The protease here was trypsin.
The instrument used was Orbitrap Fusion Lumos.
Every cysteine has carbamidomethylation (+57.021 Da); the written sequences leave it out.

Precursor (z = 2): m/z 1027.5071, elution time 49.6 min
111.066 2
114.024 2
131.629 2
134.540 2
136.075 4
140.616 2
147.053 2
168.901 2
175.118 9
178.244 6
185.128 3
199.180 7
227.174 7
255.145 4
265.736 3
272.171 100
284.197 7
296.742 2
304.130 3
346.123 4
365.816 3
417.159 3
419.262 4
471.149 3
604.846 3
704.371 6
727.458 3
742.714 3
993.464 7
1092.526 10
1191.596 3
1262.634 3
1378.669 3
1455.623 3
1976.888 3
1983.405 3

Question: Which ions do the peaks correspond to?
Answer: 272.17 is y2, 1092.53 is y10, 175.12 is y1, 284.20 is b3, 199.18 is a2, 227.17 is b2, 993.46 is y9, 704.37 is y6, 136.08 is Imm-Y, 255.15 is y2-NH3, 346.12 is int(TED), 1191.60 is y11, 417.16 is int(TEDA), 1262.63 is y12

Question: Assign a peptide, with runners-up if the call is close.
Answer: ILGYTEDAVVSSDFLGDPR
How sure: 99%

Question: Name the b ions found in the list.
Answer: b2 and b3.

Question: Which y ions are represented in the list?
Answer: y1, y2, y6, y9, y10, y11 and y12.

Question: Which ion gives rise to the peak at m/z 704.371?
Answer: The ion observed at m/z 704.371 is y6. It represents the last 6 residues (FLGDPR), charge 1+.

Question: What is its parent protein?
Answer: Glyceraldehyde-3-phosphate dehydrogenase (gap, A0A0S3UIF6), residues 276 to 294 (not unique: other genes encoding it, 1).